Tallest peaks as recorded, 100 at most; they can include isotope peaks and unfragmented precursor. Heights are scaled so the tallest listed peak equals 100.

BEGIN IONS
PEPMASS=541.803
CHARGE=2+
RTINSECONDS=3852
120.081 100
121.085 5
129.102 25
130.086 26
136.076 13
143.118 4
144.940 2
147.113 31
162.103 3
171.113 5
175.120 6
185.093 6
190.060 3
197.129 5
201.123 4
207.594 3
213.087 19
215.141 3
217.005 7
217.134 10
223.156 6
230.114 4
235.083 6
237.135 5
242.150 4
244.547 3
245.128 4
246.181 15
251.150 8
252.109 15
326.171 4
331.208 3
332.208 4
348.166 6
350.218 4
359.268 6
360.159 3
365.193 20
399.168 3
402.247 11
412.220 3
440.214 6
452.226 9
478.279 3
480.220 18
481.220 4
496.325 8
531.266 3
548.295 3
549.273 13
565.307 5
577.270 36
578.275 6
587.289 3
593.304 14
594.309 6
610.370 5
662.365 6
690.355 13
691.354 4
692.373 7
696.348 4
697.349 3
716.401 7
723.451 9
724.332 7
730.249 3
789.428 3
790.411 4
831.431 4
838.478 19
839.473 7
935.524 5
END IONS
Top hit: FPDLNHIVK
Chance of being right: 0.99
Formula: C51H79N13O13; Calculated mass: 1081.5920 Da; Explained intensity: 61%; Backbone bonds with an ion: 8 of 8; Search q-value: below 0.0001; Order taken from the database: none
Ions assigned:
imm F	120.081
imm F isotope	121.085
y1-H2O+	129.102
y1-NH3+	130.086
y1+	147.113
a2+	217.134
b2+	245.128
y2+	246.181
int. PDL	326.171
int. HIV	350.218
y3+	359.268
b3+	360.159
int. LNH	365.193
int. PDLN	440.214
int. LNHI	478.279
int. DLNH	480.220
int. DLNH isotope	481.220
y4+	496.325
int. PDLNH	577.270
int. PDLNH isotope	578.275
b5+	587.289
y5+	610.370
int. PDLNHI	690.355
int. PDLNHI isotope	691.354
a6+	696.348
a6+ isotope	697.349
y6+	723.451
b6+	724.332
y7+	838.478
y8+	935.524

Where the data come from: The study's record names Candida albicans and Proteus mirabilis HI4320. The sample: strain: HI4320; medium: KBM cell culture medium; treatment: none (unconditioned medium); time: 5 h. The peptides come from proteins digested with trypsin. Measurements were performed with Q Exactive HF as the instrument.